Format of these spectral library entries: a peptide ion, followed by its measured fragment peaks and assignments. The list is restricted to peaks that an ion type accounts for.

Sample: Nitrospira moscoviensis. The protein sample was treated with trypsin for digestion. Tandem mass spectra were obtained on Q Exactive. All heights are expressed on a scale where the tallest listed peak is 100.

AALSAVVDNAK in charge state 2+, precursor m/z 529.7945
84.0810	10	imm. K-NH3
86.0966	100	imm. L/I
87.0555	8	imm. N
115.0863	11	a2
129.1018	16	y1-H2O
130.0858	5	y1-NH3
143.0809	14	b2
143.1172	3	AV-CO internal
147.1120	14	y1
159.0754	2	SA internal
171.1117	3	AV internal
201.1225	10	y2-NH3
218.1488	6	y2
256.1637	4	b3
258.1435	9	SAV internal
315.1631	3	y3-NH3
325.1855	4	b4-H2O
329.1433	3	VDN internal
332.1910	7	y3
430.1909	3	y4-NH3
447.2173	9	y4
546.2866	12	y5
645.3541	10	y6
716.3903	8	y7
803.4234	13	y8
Conf.: 99%

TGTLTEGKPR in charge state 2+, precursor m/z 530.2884
74.0604	43	a1
84.0447	9	imm. E-H2O
84.0810	61	imm. K-NH3
86.0966	66	imm. L/I
112.0872	9	imm. R-NH3
131.0810	15	a2
159.0754	44	b2
175.1184	34	y1
187.1435	31	TL-CO internal
215.1383	25	TL internal
242.1117	47	b3-H2O
260.1231	53	b3
272.1671	23	y2
344.1906	19	y6²⁺
391.7236	8	y7-H2O²⁺
400.7338	17	y7²⁺
443.2299	11	b9²⁺
457.2870	57	y4
470.7600	9	y9-H2O²⁺
479.7654	12	y9²⁺
521.2823	11	precursor-H2O²⁺
586.3276	87	y5
687.3747	100	y6
800.4506	24	y7
884.4802	18	y8-NH3
901.5068	9	y8
Conf.: 99%

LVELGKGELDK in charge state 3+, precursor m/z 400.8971
84.0445	4	imm. E-H2O
84.0810	22	imm. K-NH3
86.0966	100	imm. L/I
88.0394	3	imm. D
102.0548	5	imm. E
129.1017	24	y1-H2O
130.0857	10	y1-NH3
147.1120	11	y1
185.1639	21	a2
213.1593	5	b2
262.1382	4	y2
373.7039	3	y7²⁺
375.2236	3	y3
430.2449	4	y8²⁺
485.7599	6	y9-H2O²⁺
561.2851	10	y5
746.4015	7	y7
859.4769	3	y8
Conf.: 99%

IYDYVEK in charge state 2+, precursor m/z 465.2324
72.0811	21	imm. V
84.0809	6	imm. K-NH3
86.0965	100	imm. L/I
102.0551	1	imm. E
129.1017	10	y1-H2O
130.0855	4	y1-NH3
136.0750	38	imm. Y
147.1118	7	y1
201.1231	1	VE-CO internal
229.1172	3	VE internal
235.1432	3	YV-CO internal
249.1582	13	a2
251.1012	5	YD-CO internal
258.1432	9	y2-H2O
263.1368	2	YV internal
276.1538	9	y2
277.1538	2	b2
279.0959	14	YD internal
375.2218	6	y3
378.1656	3	DYV internal
392.1790	1	b3
442.1581	7	YDY internal
538.2855	5	y4
653.3111	6	y5
816.3722	5	y6
Conf.: 99%

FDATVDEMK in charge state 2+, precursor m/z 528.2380
102.0551	5	imm. E
120.0804	100	imm. F
129.1017	8	y1-H2O
130.0862	4	y1-NH3
147.1120	12	y1
173.1268	6	TV-CO internal
201.1237	4	TV internal
235.1062	28	a2
245.0759	5	DE internal
263.1004	19	b2
278.1514	6	y2
389.1817	10	y3-H2O
522.2166	10	y4
621.2872	7	y5
722.3391	7	y6
793.3625	8	y7
909.3734	4	b8
Conf.: 99%